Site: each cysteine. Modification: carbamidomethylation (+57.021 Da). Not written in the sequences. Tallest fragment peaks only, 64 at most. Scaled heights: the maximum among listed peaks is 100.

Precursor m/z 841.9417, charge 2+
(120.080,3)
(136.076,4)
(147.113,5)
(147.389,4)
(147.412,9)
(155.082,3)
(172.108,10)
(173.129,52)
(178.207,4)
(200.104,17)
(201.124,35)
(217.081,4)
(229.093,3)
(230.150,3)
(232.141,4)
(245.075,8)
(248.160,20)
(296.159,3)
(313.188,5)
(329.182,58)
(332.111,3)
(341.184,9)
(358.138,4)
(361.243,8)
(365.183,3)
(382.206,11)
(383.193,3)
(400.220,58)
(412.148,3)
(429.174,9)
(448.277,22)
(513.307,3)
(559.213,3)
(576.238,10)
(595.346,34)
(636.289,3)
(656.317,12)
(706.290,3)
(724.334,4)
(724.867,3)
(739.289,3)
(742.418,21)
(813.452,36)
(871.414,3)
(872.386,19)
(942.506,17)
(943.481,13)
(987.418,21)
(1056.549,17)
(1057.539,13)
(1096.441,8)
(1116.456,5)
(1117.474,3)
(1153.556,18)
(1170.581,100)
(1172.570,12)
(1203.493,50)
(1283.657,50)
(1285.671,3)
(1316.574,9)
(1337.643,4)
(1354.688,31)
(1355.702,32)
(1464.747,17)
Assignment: SLQAINNEAFFSLTK
Certainty: high, 99%
PTMs: none; Formula: C76H119N19O24; Theoretical neutral mass: 1681.8675 Da; Matched intensity: 73%; Backbone bonds with an ion: 13 of 14; Precursor neutral mass: 1681.869 Da
What each peak is: 120.080 imm F; 147.113 y1; 172.108 int(QA-CO); 173.129 a2; 200.104 int(QA); 201.124 b2; 229.093 int(NN); 230.150 y2-H2O; 248.160 y2; 313.188 int(LQA); 329.182 b3; 358.138 int(NNE); 361.243 y3; 382.206 b4-H2O; 383.193 b4-NH3; 400.220 b4; 429.174 int(NNEA); 448.277 y4; 513.307 b5; 595.346 y5; 742.418 y6; 813.452 y7; 942.506 y8; 1056.549 y9; 1153.556 y10-NH3; 1170.581 y10; 1283.657 y11; 1354.688 y12; 1355.702 y12 isotope; 1464.747 y13-H2O

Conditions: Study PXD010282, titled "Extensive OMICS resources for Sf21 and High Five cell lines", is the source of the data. Organisms in this study: Spodoptera frugiperda and Trichoplusia ni. Experimental condition: strain: High Five; material: cells; extract: tryptic peptides, high pH reversed-phase prefractionated; method: MaxQuant Andromeda peak list, HCD FTMS. Digestion enzyme: trypsin. Fragment peaks have been charge-reduced to 1+ wherever their charge could be determined.